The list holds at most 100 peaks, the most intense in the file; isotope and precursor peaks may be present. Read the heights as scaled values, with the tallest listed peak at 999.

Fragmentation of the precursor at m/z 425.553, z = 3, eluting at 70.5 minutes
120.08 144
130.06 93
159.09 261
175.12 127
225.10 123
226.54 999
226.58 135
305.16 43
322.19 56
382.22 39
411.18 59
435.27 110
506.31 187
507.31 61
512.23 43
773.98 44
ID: SHWTAWALFR
ID confidence: near certain, 99%
Molecular formula: C62H83N17O13; Monoisotopic mass: 1273.6356 Da; Share of listed intensity explained: 50%; Cleavages seen: 7 of 9; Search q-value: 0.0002; From protein: Alpha-galactosidase (FOMPIDRAFT_53872, S8FVU1)
Annotated peaks: 159.09 = imm(W); 506.31 = y4; 120.08 = imm(F); 175.12 = y1; 225.10 = b2; 435.27 = y3; 507.31 = y4 isotope; 411.18 = b3; 322.19 = y2; 305.16 = y2-NH3; 512.23 = b4; 382.22 = y6++

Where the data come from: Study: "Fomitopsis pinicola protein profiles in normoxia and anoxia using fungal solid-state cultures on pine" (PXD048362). The biological material was derived from Fomitopsis pinicola. Peptides were produced with trypsin as the protease. Which instrument? Orbitrap Exploris 480.